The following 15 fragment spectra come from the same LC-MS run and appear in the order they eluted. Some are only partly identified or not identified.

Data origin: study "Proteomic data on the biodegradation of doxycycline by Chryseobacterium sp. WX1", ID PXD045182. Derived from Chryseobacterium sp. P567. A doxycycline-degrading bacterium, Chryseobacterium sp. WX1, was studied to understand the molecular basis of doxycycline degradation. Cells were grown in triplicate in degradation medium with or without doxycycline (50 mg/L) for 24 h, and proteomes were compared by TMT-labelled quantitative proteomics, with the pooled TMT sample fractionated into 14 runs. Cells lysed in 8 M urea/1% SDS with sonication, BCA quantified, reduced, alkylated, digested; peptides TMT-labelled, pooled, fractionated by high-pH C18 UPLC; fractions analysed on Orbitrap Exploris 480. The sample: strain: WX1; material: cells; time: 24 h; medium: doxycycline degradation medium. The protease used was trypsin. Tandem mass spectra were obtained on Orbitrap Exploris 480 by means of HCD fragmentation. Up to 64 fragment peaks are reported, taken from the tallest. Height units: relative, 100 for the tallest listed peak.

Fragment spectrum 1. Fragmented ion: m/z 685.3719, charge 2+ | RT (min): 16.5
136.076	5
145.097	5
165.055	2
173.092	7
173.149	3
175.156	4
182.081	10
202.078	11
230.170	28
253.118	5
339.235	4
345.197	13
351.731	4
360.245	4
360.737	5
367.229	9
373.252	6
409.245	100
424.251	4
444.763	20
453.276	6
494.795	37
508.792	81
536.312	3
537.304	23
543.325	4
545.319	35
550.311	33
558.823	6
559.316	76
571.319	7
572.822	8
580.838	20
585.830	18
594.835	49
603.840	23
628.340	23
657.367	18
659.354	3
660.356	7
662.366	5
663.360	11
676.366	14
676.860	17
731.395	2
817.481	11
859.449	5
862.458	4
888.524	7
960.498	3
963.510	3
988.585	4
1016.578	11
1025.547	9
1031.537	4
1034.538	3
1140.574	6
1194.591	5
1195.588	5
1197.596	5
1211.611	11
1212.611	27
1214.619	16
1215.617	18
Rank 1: [TMT6plex]-DK[TMT6plex]DAQTAY (0.98)
Calculated monoisotopic mass: 1368.7291 Da; Explained intensity: 45%; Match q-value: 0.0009
Identified fragments:
mz,ion
182.081,y(1)
253.118,y(2)
1025.547,y(7)
345.197,b(1)
817.481,b(3)
888.524,b(4)
444.763,b(4) 2+
1016.578,b(5)
508.792,b(5) 2+
559.316,b(6) 2+
594.835,b(7) 2+
550.311,b(6)-H2O 2+
585.830,b(7)-H2O 2+
988.585,a(5)
676.366,p-H2O 2+
676.860,p-NH3 2+
145.097,int(TA-CO)
173.092,int(TA)
136.076,immonium Y
230.170,cleaved tag

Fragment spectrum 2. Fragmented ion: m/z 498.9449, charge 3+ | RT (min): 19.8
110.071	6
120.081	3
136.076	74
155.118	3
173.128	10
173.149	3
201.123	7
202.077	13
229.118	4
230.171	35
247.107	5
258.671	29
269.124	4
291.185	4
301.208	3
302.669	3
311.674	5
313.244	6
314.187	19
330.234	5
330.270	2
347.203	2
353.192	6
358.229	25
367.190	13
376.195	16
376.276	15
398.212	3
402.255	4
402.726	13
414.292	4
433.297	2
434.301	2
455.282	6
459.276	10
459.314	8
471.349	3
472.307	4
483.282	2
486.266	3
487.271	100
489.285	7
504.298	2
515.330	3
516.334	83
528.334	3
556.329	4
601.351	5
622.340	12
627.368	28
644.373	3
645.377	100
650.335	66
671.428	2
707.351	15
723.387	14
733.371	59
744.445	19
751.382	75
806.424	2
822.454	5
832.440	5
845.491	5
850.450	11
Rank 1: [TMT6plex]-QEYTVEGT[Dehydrated]K[TMT6plex] (0.90)
Calculated monoisotopic mass: 1493.8132 Da; Explained intensity: 81%; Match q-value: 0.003
Identified fragments:
mz,ion
376.276,y(1)
459.314,y(2)
516.334,y(3)
258.671,y(3) 2+
645.377,y(4)
744.445,y(5)
845.491,y(6)
358.229,b(1)
487.271,b(2)
650.335,b(3)
751.382,b(4)
850.450,b(5)
627.368,y(4)-H2O
314.187,y(4)-H2O 2+
733.371,b(4)-H2O
832.440,b(5)-H2O
330.234,a(1)
459.276,a(2)
622.340,a(3)
723.387,a(4)
822.454,a(5)
173.128,int(TV-CO)
201.123,int(TV)
229.118,int(VE)
136.076,immonium Y
230.171,cleaved tag

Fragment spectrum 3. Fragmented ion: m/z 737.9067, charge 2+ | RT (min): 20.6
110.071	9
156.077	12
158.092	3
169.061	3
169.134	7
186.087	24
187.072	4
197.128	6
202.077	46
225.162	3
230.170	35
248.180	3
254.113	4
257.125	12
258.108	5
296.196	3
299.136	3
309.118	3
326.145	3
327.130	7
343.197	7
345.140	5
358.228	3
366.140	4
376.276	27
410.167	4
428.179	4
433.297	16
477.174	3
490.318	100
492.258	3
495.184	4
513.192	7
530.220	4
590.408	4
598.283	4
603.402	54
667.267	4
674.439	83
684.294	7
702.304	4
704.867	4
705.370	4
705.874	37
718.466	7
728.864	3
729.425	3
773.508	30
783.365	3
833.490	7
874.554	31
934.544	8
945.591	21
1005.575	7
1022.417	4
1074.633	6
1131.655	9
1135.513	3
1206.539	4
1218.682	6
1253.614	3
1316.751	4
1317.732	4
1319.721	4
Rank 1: ANASGEATVAIGGK[TMT6plex] (0.99)
Calculated monoisotopic mass: 1473.7990 Da; Explained intensity: 68%; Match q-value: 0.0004
Identified fragments:
mz,ion
376.276,y(1)
433.297,y(2)
490.318,y(3)
603.402,y(4)
674.439,y(5)
773.508,y(6)
874.554,y(7)
945.591,y(8)
1074.633,y(9)
1131.655,y(10)
1218.682,y(11)
186.087,b(2)
257.125,b(3)
530.220,b(6)
702.304,b(8)
169.061,b(2)-NH3
326.145,b(4)-H2O
327.130,b(4)-NH3
513.192,b(6)-NH3
684.294,b(8)-H2O
783.365,b(9)-H2O
158.092,a(2)
187.072,int(GE)
258.108,int(GEA)
343.197,int(ATVA)
345.140,int(ASGE)
230.170,cleaved tag

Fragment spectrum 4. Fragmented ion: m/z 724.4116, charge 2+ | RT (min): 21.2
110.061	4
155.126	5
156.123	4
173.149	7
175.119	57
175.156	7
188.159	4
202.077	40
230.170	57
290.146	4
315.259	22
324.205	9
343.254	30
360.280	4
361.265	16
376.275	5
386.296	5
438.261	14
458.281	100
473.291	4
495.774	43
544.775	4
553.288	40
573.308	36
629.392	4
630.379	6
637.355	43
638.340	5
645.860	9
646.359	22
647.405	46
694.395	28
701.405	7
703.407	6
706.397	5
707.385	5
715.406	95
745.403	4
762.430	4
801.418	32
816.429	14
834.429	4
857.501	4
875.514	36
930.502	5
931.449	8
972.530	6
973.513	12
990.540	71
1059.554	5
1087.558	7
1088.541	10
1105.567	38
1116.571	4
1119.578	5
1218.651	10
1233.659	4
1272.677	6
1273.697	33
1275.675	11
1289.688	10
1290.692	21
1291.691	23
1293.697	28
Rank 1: [TMT6plex]-LN[Deamidated]DIDK[TMT6plex]DR (0.99)
Calculated monoisotopic mass: 1446.8084 Da; Explained intensity: 71%; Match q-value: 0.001
Identified fragments:
mz,ion
175.119,y(1)
290.146,y(2)
647.405,y(3)
762.430,y(4)
875.514,y(5)
438.261,y(5) 2+
990.540,y(6)
495.774,y(6) 2+
1105.567,y(7)
553.288,y(7) 2+
343.254,b(1)
458.281,b(2)
573.308,b(3)
801.418,b(5)
1273.697,b(7)
637.355,b(7) 2+
629.392,y(3)-H2O
630.379,y(3)-NH3
745.403,y(4)-NH3
857.501,y(5)-H2O
972.530,y(6)-H2O
973.513,y(6)-NH3
1087.558,y(7)-H2O
1088.541,y(7)-NH3
544.775,y(7)-NH3 2+
315.259,a(1)
715.406,p-H2O 2+
473.291,int(DK[TMT6plex])
701.405,int(DIDK[TMT6plex])
230.170,cleaved tag

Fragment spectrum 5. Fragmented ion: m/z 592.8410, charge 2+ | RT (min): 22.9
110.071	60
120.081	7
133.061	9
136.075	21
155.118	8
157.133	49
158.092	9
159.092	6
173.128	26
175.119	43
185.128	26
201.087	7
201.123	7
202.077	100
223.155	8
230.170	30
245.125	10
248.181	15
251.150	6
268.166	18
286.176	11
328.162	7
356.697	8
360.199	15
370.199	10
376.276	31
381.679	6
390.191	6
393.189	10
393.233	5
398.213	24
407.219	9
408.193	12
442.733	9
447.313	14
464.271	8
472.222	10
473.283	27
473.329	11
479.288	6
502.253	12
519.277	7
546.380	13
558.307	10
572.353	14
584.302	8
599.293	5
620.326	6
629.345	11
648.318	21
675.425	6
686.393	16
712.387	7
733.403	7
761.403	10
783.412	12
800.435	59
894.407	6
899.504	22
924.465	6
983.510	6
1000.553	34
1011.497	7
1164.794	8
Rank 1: AITVNNVIANR (0.99)
Calculated monoisotopic mass: 1183.6673 Da; Explained intensity: 36%; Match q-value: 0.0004
Identified fragments:
mz,ion
175.119,y(1)
360.199,y(3)
473.283,y(4)
572.353,y(5)
686.393,y(6)
800.435,y(7)
899.504,y(8)
1000.553,y(9)
185.128,b(2)
286.176,b(3)
158.092,y(1)-NH3
783.412,y(7)-NH3
268.166,b(3)-H2O
157.133,a(2)
328.162,int(VNN)

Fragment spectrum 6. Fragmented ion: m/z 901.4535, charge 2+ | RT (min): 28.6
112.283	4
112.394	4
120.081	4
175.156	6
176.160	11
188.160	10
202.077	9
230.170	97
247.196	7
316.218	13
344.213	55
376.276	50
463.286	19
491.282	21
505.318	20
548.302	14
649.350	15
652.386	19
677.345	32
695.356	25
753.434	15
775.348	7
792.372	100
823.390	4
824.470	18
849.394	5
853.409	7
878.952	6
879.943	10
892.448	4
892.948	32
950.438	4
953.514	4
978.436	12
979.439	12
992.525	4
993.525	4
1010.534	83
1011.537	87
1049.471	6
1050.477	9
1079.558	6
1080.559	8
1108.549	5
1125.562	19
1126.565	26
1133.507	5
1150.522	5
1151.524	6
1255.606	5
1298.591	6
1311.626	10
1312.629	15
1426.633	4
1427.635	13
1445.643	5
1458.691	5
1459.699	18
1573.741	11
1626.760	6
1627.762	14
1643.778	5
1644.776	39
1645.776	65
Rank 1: [TMT6plex]-NFGEN[Deamidated]GEATFEK[TMT6plex] (0.99)
Calculated monoisotopic mass: 1800.8936 Da; Explained intensity: 73%; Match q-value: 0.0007
Identified fragments:
mz,ion
376.276,y(1)
505.318,y(2)
652.386,y(3)
753.434,y(4)
824.470,y(5)
953.514,y(6)
1010.534,y(7)
1125.562,y(8)
1311.626,y(10)
1458.691,y(11)
344.213,b(1)
491.282,b(2)
548.302,b(3)
677.345,b(4)
792.372,b(5)
849.394,b(6)
978.436,b(7)
1049.471,b(8)
1150.522,b(9)
1426.633,b(11)
992.525,y(7)-H2O
775.348,b(5)-NH3
316.218,a(1)
463.286,a(2)
649.350,a(4)
950.438,a(7)
892.448,p-H2O 2+
892.948,p-NH3 2+
120.081,immonium F
230.170,cleaved tag
979.439,b(7) iso1
993.525,y(7)-H2O iso1
1011.537,y(7) iso1
1126.565,y(8) iso1
1151.524,b(9) iso1
1312.629,y(10) iso1

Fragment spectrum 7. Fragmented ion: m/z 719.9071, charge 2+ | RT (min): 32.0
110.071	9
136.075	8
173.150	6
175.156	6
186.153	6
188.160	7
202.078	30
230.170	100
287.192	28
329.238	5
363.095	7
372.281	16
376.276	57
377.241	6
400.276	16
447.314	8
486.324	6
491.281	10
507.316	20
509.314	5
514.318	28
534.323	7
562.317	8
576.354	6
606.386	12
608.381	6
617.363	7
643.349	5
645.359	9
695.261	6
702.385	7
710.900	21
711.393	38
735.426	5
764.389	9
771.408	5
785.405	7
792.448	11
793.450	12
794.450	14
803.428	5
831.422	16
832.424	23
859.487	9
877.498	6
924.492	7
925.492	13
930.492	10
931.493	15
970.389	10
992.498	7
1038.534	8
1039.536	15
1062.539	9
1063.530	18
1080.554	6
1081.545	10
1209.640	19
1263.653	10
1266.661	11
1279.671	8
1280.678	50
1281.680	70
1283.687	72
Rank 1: [TMT6plex]-GLNMGEVMK[TMT6plex] as its M+2 isotope (0.99)
Calculated monoisotopic mass: 1435.7933 Da; Explained intensity: 42%
Identified fragments:
mz,ion
376.276,y(1)
507.316,y(2)
606.386,y(3)
735.426,y(4)
792.448,y(5)
287.192,b(1)
400.276,b(2)
514.318,b(3)
645.359,b(4)
702.385,b(5)
831.422,b(6)
930.492,b(7)
372.281,a(2)
486.324,a(3)
617.363,a(4)
803.428,a(6)
230.170,cleaved tag
793.450,y(5) iso1
794.450,y(5) iso2
832.424,b(6) iso1
931.493,b(7) iso1

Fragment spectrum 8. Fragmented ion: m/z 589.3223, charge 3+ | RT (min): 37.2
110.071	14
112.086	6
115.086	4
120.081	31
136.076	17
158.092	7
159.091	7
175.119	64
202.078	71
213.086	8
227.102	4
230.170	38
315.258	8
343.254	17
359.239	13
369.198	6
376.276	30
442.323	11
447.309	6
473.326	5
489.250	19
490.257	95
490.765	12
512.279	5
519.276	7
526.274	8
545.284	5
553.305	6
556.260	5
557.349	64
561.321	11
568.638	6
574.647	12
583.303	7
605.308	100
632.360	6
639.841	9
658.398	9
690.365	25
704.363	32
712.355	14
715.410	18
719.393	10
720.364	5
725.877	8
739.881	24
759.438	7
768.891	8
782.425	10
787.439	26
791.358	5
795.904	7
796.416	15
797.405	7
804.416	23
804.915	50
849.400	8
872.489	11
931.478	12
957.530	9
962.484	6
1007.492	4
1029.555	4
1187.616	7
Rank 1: [TMT6plex]-IVDTELELNEAIR + a sodium ion in place of a proton (+21.982 Da) (site open) (0.90)
Identified fragments:
mz,ion
175.119,y(1)
359.239,y(3)
715.410,y(6)
605.308,y(10) 2+
712.355,y(12) 2+
343.254,b(1)
442.323,b(2)
557.349,b(3)
658.398,b(4)
787.439,b(5)
158.092,y(1)-NH3
849.400,y(7)-NH3
962.484,y(8)-NH3
315.258,a(1)
112.086,immonium R-NH3
230.170,cleaved tag

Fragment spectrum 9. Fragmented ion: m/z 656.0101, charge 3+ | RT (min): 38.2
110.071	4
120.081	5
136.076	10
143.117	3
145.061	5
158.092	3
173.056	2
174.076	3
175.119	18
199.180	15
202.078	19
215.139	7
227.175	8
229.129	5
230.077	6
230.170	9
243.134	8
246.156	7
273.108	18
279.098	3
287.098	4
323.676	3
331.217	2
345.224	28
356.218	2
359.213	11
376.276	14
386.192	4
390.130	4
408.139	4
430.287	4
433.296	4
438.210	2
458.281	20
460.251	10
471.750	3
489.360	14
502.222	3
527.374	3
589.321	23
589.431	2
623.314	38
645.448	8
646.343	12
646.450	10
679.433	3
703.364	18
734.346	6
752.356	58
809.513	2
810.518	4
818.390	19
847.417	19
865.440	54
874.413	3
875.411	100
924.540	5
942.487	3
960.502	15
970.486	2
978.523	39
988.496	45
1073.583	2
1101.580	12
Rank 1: [TMT6plex]-EVMGGN[Deamidated]GILLEYDVAR (0.99)
Calculated monoisotopic mass: 1965.0080 Da; Explained intensity: 82%; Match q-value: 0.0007
Identified fragments:
mz,ion
175.119,y(1)
246.156,y(2)
345.224,y(3)
460.251,y(4)
623.314,y(5)
752.356,y(6)
865.440,y(7)
978.523,y(8)
359.213,b(1)
458.281,b(2)
589.321,b(3)
646.343,b(4)
703.364,b(5)
818.390,b(6)
875.411,b(7)
988.496,b(8)
1101.580,b(9)
158.092,y(1)-NH3
229.129,y(2)-NH3
734.346,y(6)-H2O
970.486,b(8)-H2O
331.217,a(1)
430.287,a(2)
847.417,a(7)
960.502,a(8)
1073.583,a(9)
145.061,int(GN[Deamidated]-CO)
173.056,int(GN[Deamidated])
199.180,int(IL-CO)
215.139,int(LE-CO)
227.175,int(IL)
230.077,int(GGN[Deamidated])
243.134,int(LE)
279.098,int(YD)
287.098,int(GGN[Deamidated]G)
356.218,int(LLE)
390.130,int(EYD-H2O)
408.139,int(EYD)
136.076,immonium Y
230.170,cleaved tag

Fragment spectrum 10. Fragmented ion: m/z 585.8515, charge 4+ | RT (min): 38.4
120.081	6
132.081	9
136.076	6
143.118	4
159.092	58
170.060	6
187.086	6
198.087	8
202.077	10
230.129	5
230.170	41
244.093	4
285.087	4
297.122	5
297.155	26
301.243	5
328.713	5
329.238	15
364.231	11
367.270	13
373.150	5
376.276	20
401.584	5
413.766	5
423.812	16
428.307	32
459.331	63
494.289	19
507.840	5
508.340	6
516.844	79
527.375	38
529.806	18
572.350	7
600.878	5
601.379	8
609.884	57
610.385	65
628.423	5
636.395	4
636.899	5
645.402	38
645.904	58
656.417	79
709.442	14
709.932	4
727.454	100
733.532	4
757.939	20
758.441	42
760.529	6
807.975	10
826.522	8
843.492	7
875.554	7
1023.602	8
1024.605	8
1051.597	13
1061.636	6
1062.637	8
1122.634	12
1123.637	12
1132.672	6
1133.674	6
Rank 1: [TMT6plex]-VVVEAVN[Ammonia-loss]GAAWDALK[TMT6plex]K[TMT6plex] (0.75)
Identified fragments:
mz,ion
376.276,y(1)
733.532,y(2)
367.270,y(2) 2+
423.812,y(3) 2+
459.331,y(4) 2+
516.844,y(5) 2+
609.884,y(6) 2+
645.402,y(7) 2+
757.939,y(10) 2+
329.238,b(1)
428.307,b(2)
527.375,b(3)
656.417,b(4)
727.454,b(5)
826.522,b(6)
1051.597,b(9)
1122.634,b(10)
507.840,y(5)-H2O 2+
600.878,y(6)-H2O 2+
636.395,y(7)-H2O 2+
301.243,a(1)
628.423,a(4)
1023.602,a(9)
297.122,int(N[Ammonia-loss]GAA)
373.150,int(AWD)
159.092,immonium W
230.170,cleaved tag
508.340,y(5)-H2O 2+ iso1
610.385,y(6) 2+ iso1
636.899,y(7)-H2O 2+ iso1
645.904,y(7) 2+ iso1
1024.605,a(9) iso1
1123.637,b(10) iso1

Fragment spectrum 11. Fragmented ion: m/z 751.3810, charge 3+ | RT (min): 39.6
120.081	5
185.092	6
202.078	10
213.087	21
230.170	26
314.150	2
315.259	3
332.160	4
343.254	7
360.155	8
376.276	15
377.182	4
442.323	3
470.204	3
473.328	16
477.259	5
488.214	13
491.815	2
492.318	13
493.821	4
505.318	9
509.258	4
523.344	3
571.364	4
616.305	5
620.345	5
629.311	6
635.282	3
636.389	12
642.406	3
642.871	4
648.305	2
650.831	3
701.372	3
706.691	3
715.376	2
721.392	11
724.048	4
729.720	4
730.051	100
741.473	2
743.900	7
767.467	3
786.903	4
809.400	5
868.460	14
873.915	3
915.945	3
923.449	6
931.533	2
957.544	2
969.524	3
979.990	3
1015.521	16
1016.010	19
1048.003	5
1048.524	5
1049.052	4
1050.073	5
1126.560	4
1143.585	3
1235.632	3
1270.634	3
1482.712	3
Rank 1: [TMT6plex]-LVEAVSEYDETLM[Oxidation]EK[TMT6plex] + a sodium ion in place of a proton (+21.982 Da) (site open) (0.40)
Identified fragments:
mz,ion
376.276,y(1)
505.318,y(2)
509.258,y(6) 2+
648.305,y(8) 2+
343.254,b(1)
442.323,b(2)
571.364,b(3)
642.406,b(4)
741.473,b(5)
957.544,b(7)
1235.632,b(9)
477.259,y(6)-CH4SO 2+
616.305,y(8)-CH4SO 2+
315.259,a(1)
730.051,p-CH4SO 3+
230.170,cleaved tag

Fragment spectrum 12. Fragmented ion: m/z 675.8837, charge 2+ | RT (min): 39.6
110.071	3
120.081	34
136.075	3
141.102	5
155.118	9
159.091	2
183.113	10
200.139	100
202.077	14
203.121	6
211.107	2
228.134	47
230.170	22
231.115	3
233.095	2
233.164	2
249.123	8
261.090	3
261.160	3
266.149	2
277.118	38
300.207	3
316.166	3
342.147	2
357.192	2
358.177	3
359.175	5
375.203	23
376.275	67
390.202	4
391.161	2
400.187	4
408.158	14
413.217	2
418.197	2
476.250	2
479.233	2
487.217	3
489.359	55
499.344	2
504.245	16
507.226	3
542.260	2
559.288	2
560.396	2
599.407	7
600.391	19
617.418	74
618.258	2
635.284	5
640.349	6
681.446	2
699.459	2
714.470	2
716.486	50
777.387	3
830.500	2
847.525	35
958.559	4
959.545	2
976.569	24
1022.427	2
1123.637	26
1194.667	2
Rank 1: NIFEMVQLK[TMT6plex] (0.99)
Calculated monoisotopic mass: 1349.7580 Da; Explained intensity: 89%; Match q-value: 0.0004
Identified fragments:
mz,ion
376.275,y(1)
489.359,y(2)
617.418,y(3)
716.486,y(4)
847.525,y(5)
976.569,y(6)
1123.637,y(7)
228.134,b(2)
375.203,b(3)
504.245,b(4)
635.284,b(5)
599.407,y(3)-H2O
600.391,y(3)-NH3
699.459,y(4)-NH3
830.500,y(5)-NH3
958.559,y(6)-H2O
959.545,y(6)-NH3
211.107,b(2)-NH3
357.192,b(3)-H2O
358.177,b(3)-NH3
487.217,b(4)-NH3
618.258,b(5)-NH3
200.139,a(2)
476.250,a(4)
203.121,int(MV-CO)
231.115,int(MV)
233.095,int(EM-CO)
233.164,int(IF-CO)
249.123,int(FE-CO)
261.090,int(EM)
261.160,int(IF)
277.118,int(FE)
359.175,int(MVQ)
390.202,int(IFE)
408.158,int(FEM)
507.226,int(FEMV)
120.081,immonium F
230.170,cleaved tag

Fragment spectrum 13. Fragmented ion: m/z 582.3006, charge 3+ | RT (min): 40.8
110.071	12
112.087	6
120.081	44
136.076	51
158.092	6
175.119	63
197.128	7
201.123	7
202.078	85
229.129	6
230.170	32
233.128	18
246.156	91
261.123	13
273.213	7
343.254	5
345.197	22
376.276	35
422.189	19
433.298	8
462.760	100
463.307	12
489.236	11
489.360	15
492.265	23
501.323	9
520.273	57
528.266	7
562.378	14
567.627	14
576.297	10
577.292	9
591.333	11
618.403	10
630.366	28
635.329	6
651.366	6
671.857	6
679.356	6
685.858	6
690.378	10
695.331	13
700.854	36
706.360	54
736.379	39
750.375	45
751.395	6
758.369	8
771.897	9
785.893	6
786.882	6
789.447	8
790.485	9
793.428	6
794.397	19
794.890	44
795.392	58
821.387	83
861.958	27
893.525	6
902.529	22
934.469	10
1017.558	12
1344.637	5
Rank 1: [TMT6plex]-DFVDDIVLTTEAR and a sodium ion in place of a proton (+21.982 Da), position not fixed by the fragments (0.90)
Identified fragments:
mz,ion
175.119,y(1)
246.156,y(2)
577.292,y(5)
690.378,y(6)
789.447,y(7)
902.529,y(8)
520.273,y(9) 2+
700.854,y(12) 2+
345.197,b(1)
492.265,b(2)
591.333,b(3)
706.360,b(4)
158.092,y(1)-NH3
229.129,y(2)-NH3
576.297,p-H2O 3+
112.087,immonium R-NH3
120.081,immonium F
230.170,cleaved tag

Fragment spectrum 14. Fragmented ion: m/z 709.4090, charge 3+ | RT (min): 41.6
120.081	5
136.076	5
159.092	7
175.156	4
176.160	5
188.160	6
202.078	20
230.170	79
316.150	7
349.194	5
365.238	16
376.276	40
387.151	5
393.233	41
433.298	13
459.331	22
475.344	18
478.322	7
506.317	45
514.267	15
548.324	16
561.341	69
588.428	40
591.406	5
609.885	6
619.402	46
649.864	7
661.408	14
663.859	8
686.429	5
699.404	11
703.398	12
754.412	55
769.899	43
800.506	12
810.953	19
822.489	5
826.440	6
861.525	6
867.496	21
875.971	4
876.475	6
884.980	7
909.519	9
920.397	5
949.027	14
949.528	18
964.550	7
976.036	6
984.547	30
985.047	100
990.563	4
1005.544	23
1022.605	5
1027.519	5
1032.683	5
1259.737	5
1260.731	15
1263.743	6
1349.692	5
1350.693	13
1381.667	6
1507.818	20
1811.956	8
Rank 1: not identified

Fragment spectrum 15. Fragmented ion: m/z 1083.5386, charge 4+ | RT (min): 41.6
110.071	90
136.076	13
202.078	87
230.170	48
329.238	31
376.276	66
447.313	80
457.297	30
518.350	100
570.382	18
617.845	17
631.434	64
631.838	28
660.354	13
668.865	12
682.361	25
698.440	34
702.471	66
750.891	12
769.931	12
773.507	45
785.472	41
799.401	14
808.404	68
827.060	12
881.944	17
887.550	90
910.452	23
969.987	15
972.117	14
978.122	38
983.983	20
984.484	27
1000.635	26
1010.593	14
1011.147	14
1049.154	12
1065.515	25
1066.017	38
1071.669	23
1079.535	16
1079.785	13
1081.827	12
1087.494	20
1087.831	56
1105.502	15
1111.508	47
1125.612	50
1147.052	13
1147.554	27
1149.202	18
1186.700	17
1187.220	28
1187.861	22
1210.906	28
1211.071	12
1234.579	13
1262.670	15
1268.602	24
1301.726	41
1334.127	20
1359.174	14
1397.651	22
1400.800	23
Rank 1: none found